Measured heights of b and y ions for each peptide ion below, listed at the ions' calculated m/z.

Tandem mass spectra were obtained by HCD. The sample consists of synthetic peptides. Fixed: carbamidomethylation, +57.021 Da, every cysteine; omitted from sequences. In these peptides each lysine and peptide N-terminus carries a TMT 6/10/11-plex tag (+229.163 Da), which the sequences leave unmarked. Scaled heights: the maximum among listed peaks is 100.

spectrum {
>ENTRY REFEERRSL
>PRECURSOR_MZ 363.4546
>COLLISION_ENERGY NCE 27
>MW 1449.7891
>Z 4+
mass/charge | abundance | label
132.102 | 3 | y_1
193.639 | 7 | b_1++
219.134 | 2 | y_2
258.161 | 11 | b_2++
266.172 | 20 | y_4++
330.693 | 100 | y_5++
331.695 | 18 | b_3++
359.528 | 4 | b_6+++
375.235 | 4 | y_3
395.214 | 18 | y_6++
396.216 | 97 | b_4++
411.561 | 20 | b_7+++
440.572 | 12 | b_8+++
460.737 | 16 | b_5++
468.749 | 16 | y_7++
533.270 | 7 | y_8++
791.425 | 2 | b_4
}

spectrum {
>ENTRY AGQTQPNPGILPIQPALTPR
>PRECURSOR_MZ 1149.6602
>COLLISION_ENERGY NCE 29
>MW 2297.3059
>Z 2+
mass/charge | abundance | label
175.119 | 2 | y_1
272.172 | 11 | y_2
301.207 | 11 | b_1
358.229 | 5 | b_2
373.219 | 8 | y_3
486.287 | 22 | b_3
557.341 | 2 | y_5
587.335 | 26 | b_4
654.393 | 29 | y_6
686.919 | 2 | y_13++
715.394 | 100 | b_5
782.452 | 10 | y_7
792.467 | 3 | y_15++
812.446 | 3 | b_6
895.536 | 2 | y_8
926.489 | 51 | b_7
992.589 | 60 | y_9
1023.542 | 2 | b_8
1080.564 | 8 | b_9
1105.673 | 33 | y_10
1193.648 | 29 | b_10
1218.757 | 4 | y_11
1275.778 | 7 | y_12
1306.732 | 44 | b_11
1372.831 | 54 | y_13
1486.874 | 6 | y_14
1516.869 | 6 | b_13
1583.927 | 96 | y_15
1644.927 | 13 | b_14
1711.985 | 8 | y_16
1813.017 | 11 | b_16
1926.101 | 1 | b_17
1998.113 | 4 | y_19
}

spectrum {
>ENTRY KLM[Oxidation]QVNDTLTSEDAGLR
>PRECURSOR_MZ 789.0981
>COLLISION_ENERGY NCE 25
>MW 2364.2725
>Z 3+
mass/charge | abundance | label
175.119 | 18 | y_1
294.218 | 7 | b_1++
345.224 | 4 | y_3
350.760 | 11 | b_2++
416.262 | 100 | y_4
424.277 | 14 | b_3++
488.307 | 18 | b_4++
531.289 | 11 | y_5
537.841 | 43 | b_5++
587.428 | 4 | b_1
594.862 | 21 | b_6++
652.376 | 82 | b_7++
660.331 | 7 | y_6
702.900 | 25 | b_8++
747.363 | 21 | y_7
759.442 | 43 | b_9++
809.966 | 18 | b_10++
848.411 | 39 | y_8
853.482 | 7 | b_11++
918.003 | 11 | b_12++
961.495 | 18 | y_9
975.516 | 86 | b_13++
1011.035 | 7 | b_14++
1039.546 | 11 | b_15++
1062.543 | 46 | y_10
1096.088 | 11 | b_16++
1177.570 | 14 | y_11
1291.612 | 25 | y_12
1390.681 | 4 | y_13
}

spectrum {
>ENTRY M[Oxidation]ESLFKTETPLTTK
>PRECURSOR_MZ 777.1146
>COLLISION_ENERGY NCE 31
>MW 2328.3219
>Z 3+
mass/charge | abundance | label
376.276 | 18 | y_1
377.206 | 8 | b_1
394.758 | 8 | y_5++
445.281 | 4 | y_6++
477.323 | 17 | y_2
506.248 | 8 | b_2
578.371 | 23 | y_3
593.280 | 3 | b_3
605.849 | 17 | b_6++
656.373 | 12 | b_7++
691.455 | 8 | y_4
706.364 | 5 | b_4
720.894 | 47 | b_8++
738.956 | 16 | y_9++
771.418 | 95 | b_9++
788.508 | 100 | y_5
812.490 | 14 | y_10++
853.433 | 3 | b_5
869.032 | 10 | y_11++
876.486 | 10 | b_11++
889.556 | 42 | y_6
912.548 | 23 | y_12++
927.010 | 8 | b_12++
977.069 | 24 | y_13++
1018.598 | 35 | y_7
1119.646 | 17 | y_8
1440.781 | 2 | b_8
1476.904 | 1 | y_9
1541.829 | 2 | b_9
1953.131 | 2 | y_13
1954.061 | 1 | b_13
}

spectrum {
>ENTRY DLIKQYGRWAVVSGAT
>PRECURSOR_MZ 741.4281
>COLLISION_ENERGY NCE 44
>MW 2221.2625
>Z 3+
mass/charge | abundance | label
120.066 | 55 | y_1
191.103 | 12 | y_2
345.197 | 100 | b_1
458.281 | 45 | b_2
464.815 | 19 | b_4++
528.845 | 23 | b_5++
571.365 | 22 | b_3
610.376 | 11 | b_6++
638.887 | 13 | b_7++
716.937 | 10 | b_8++
809.977 | 4 | b_9++
845.496 | 14 | b_10++
895.030 | 5 | b_11++
928.623 | 3 | b_4
1016.591 | 2 | b_14++
1166.595 | 2 | y_11
}

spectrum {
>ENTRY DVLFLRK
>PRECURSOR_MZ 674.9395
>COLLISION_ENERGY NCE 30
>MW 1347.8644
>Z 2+
mass/charge | abundance | label
345.197 | 14 | b_1
376.276 | 26 | y_1
396.768 | 1 | y_4++
444.266 | 7 | b_2
453.310 | 2 | y_5++
487.305 | 4 | b_6++
502.845 | 100 | y_6++
532.377 | 1 | y_2
557.350 | 7 | b_3
704.418 | 5 | b_4
792.529 | 4 | y_4
817.502 | 3 | b_5
905.613 | 7 | y_5
973.603 | 9 | b_6
1004.682 | 10 | y_6
}

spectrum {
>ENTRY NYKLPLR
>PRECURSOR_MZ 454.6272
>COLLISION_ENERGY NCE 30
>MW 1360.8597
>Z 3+
mass/charge | abundance | label
175.119 | 78 | y_1
344.213 | 9 | b_1
385.256 | 9 | y_3
428.303 | 2 | y_5++
432.771 | 44 | b_3++
489.313 | 100 | b_4++
498.340 | 4 | y_4
507.276 | 3 | b_2
509.834 | 8 | y_6++
537.839 | 12 | b_5++
594.381 | 77 | b_6++
}

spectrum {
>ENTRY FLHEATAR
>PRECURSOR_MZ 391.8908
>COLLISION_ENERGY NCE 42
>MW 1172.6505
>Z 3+
mass/charge | abundance | label
175.119 | 28 | y_1
246.156 | 7 | y_2
314.194 | 3 | b_3++
342.675 | 1 | y_6++
347.204 | 8 | y_3
377.239 | 100 | b_1
378.716 | 2 | b_4++
418.241 | 19 | y_4
490.323 | 42 | b_2
547.283 | 15 | y_5
627.382 | 2 | b_3
684.342 | 2 | y_6
}

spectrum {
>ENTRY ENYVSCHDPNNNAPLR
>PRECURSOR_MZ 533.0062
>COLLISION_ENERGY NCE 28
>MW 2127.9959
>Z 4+
mass/charge | abundance | label
175.119 | 9 | y_1
193.132 | 11 | y_3++
228.650 | 2 | y_4++
288.203 | 14 | y_2
385.256 | 100 | y_3
456.293 | 20 | y_4
570.336 | 7 | y_5
617.772 | 9 | b_8++
684.379 | 2 | y_6
723.319 | 12 | b_10++
780.341 | 20 | b_11++
837.362 | 19 | b_12++
872.881 | 2 | b_13++
}

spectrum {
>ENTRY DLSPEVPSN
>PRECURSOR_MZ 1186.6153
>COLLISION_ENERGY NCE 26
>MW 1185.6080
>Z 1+
mass/charge | abundance | label
317.146 | 5 | y_3
345.197 | 2 | b_1
458.281 | 5 | b_2
545.313 | 20 | b_3
642.309 | 5 | y_6
729.341 | 2 | y_7
771.409 | 28 | b_5
870.477 | 100 | b_6
967.530 | 2 | b_7
1054.562 | 6 | b_8
}

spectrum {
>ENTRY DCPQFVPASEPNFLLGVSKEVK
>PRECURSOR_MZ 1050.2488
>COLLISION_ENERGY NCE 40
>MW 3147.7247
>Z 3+
mass/charge | abundance | label
345.197 | 32 | b_1
376.276 | 30 | y_1
475.344 | 15 | y_2
481.326 | 2 | y_4++
505.228 | 46 | b_2
524.842 | 5 | y_5++
602.281 | 6 | b_3
602.887 | 8 | y_7++
604.387 | 10 | y_3
659.429 | 8 | y_8++
715.971 | 3 | y_9++
730.339 | 60 | b_4
789.505 | 4 | y_10++
877.408 | 100 | b_5
895.053 | 11 | y_12++
961.645 | 8 | y_4
976.476 | 84 | b_6
1048.677 | 26 | y_5
1073.529 | 2 | b_7
1087.135 | 4 | y_16++
1144.566 | 8 | b_8
1147.745 | 6 | y_6
1204.767 | 32 | y_7
1231.598 | 4 | b_9
1317.851 | 18 | y_8
1360.641 | 12 | b_10
1430.935 | 6 | y_9
1578.003 | 2 | y_10
1789.099 | 2 | y_12
}